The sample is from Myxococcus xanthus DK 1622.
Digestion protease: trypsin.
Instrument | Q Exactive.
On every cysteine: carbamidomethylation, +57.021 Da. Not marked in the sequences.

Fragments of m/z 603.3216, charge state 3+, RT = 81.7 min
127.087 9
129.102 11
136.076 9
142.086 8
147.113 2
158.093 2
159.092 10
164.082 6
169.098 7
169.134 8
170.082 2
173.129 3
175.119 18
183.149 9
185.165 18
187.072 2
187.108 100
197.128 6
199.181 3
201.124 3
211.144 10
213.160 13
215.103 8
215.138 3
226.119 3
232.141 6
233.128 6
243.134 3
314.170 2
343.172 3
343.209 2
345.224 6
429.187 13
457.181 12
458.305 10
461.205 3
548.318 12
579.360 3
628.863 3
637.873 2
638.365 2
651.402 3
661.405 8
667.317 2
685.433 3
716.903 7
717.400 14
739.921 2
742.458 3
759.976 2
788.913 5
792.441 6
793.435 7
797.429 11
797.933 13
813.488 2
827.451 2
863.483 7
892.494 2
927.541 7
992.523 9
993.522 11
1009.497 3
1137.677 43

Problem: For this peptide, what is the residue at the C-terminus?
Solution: R (arginine).

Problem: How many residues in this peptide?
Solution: The peptide has 17 residues.

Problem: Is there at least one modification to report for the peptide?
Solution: No, none.

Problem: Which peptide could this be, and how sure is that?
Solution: DVDGFHPLNAGNLLLGR [0.99]

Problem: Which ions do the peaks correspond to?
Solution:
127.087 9 unassigned
129.102 11 unassigned
136.076 9 unassigned
142.086 8 unassigned
147.113 2 unassigned
158.093 2 y1-NH3
159.092 10 unassigned
164.082 6 unassigned
169.098 7 unassigned
169.134 8 unassigned
170.082 2 unassigned
173.129 3 unassigned
175.119 18 y1
183.149 9 int(PL-CO)
185.165 18 unassigned
187.072 2 unassigned
187.108 100 a2
197.128 6 unassigned
199.181 3 unassigned
201.124 3 unassigned
211.144 10 int(PL)
213.160 13 unassigned
215.103 8 b2
215.138 3 unassigned
226.119 3 unassigned
232.141 6 y2
233.128 6 unassigned
243.134 3 unassigned
314.170 2 unassigned
343.172 3 unassigned
343.209 2 unassigned
345.224 6 y3
429.187 13 unassigned
457.181 12 int(DGFH)
458.305 10 y4
461.205 3 unassigned
548.318 12 unassigned
579.360 3 unassigned
628.863 3 unassigned
637.873 2 y12^2
638.365 2 unassigned
651.402 3 unassigned
661.405 8 unassigned
667.317 2 b13-NH3^2
685.433 3 y6
716.903 7 unassigned
717.400 14 unassigned
739.921 2 y14^2
742.458 3 y7
759.976 2 unassigned
788.913 5 b15^2
792.441 6 unassigned
793.435 7 unassigned
797.429 11 y15^2
797.933 13 y15^2 13C
813.488 2 y8
827.451 2 unassigned
863.483 7 unassigned
892.494 2 unassigned
927.541 7 y9
992.523 9 unassigned
993.522 11 unassigned
1009.497 3 unassigned
1137.677 43 y11
Likely co-fragmented peptide: VLEAMLPYLR, 2+, precursor 602.84. Ions: b2 213.160; y4 548.318; y5 661.405; y6 792.441; y7 863.483; y8 992.523